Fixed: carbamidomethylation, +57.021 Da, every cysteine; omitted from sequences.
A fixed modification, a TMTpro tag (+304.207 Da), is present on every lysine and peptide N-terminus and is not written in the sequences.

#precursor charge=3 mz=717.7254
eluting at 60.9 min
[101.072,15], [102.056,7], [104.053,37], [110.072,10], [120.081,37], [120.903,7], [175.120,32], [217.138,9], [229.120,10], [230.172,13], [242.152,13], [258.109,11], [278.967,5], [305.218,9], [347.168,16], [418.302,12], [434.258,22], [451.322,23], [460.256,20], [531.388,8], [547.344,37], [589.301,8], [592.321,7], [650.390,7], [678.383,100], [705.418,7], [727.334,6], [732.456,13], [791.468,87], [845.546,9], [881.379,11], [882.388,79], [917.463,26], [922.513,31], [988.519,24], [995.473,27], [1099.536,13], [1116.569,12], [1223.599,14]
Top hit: ELMIMLQASLQEIGDR
Estimated confidence: 0.99
Other candidates: -
Calculated monoisotopic mass: 2150.1400 Da
Mass error: +6.7 ppm
Intensity explained: 63%
Bonds covered: 12 of 15
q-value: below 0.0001
Precursor neutral mass: 2150.154 Da
Labelled peaks: 175.120 y1; 347.168 y3; 460.256 y4; 589.301 y5; 917.463 y8; 988.519 y9; 1116.569 y10; 434.258 b1; 547.344 b2; 678.383 b3; 791.468 b4; 922.513 b5; 1099.536 y10-17; 650.390 a3; 242.152 int(LQ); 258.109 int(QE); 101.072 imm(Q); 102.056 imm(E); 104.053 imm(M); 305.218 cleaved tag

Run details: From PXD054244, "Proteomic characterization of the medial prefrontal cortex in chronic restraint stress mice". The specimen is from Mus musculus. Digestion enzyme: trypsin. Data acquired on Orbitrap Fusion Lumos.